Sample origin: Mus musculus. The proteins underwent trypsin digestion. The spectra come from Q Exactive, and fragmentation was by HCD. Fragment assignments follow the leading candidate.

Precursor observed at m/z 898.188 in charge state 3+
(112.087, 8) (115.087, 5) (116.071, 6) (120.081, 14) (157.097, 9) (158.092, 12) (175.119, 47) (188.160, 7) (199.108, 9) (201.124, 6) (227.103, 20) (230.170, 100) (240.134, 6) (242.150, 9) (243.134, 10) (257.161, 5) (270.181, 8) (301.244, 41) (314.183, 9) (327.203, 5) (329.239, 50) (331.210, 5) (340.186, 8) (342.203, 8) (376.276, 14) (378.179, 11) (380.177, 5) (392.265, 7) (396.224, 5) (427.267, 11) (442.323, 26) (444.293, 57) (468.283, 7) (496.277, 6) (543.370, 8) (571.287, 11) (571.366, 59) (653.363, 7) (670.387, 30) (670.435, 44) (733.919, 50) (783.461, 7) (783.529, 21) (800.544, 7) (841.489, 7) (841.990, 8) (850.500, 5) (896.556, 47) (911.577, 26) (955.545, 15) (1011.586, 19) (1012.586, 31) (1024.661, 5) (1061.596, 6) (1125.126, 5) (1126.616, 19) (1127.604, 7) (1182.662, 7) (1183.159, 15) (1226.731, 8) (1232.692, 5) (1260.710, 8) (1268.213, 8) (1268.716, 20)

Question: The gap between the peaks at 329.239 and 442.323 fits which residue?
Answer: It works out to 113.084, which fits leucine or isoleucine (L/I) (residue mass 113.084).

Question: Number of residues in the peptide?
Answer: The peptide is 22 residues long.

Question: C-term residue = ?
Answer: Arginine (R)

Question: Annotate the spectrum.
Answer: 175.12 is y(1), 331.21 is y(3), 444.29 is y(4), 670.39 is y(6), 896.56 is y(8), 1011.59 is y(9), 1126.62 is y(10), 733.92 is y(13)^2, 1061.60 is y(19)^2, 1182.66 is y(21)^2, 329.24 is b(1), 442.32 is b(2), 571.37 is b(3), 670.44 is b(4), 911.58 is b(6), 1024.66 is b(7), 1226.73 is b(9), 841.49 is b(13)^2, 955.55 is b(15)^2, 1125.13 is b(18)^2, 158.09 is y(1)-17, 257.16 is y(2)-17, 314.18 is y(3)-17, 427.27 is y(4)-17, 653.36 is y(6)-17, 301.24 is a(1), 543.37 is a(3), 157.10 is internal-GV, 199.11 is internal-PE-28, 201.12 is internal-LS, 227.10 is internal-PE, 242.15 is internal-LQ, 243.13 is internal-LE, 270.18 is internal-LGV, 340.19 is internal-LPE, 342.20 is internal-LEV, 496.28 is internal-PELGV, 112.09 is immonium R-17, 230.17 is tag ion, 841.99 is b(13)^2 isotope, 1183.16 is y(21)^2 isotope

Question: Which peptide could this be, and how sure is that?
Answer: [+229.1629]-VLEVLQLSDALRDDILPELGVR
ID confidence: 0.99
Runners-up: none found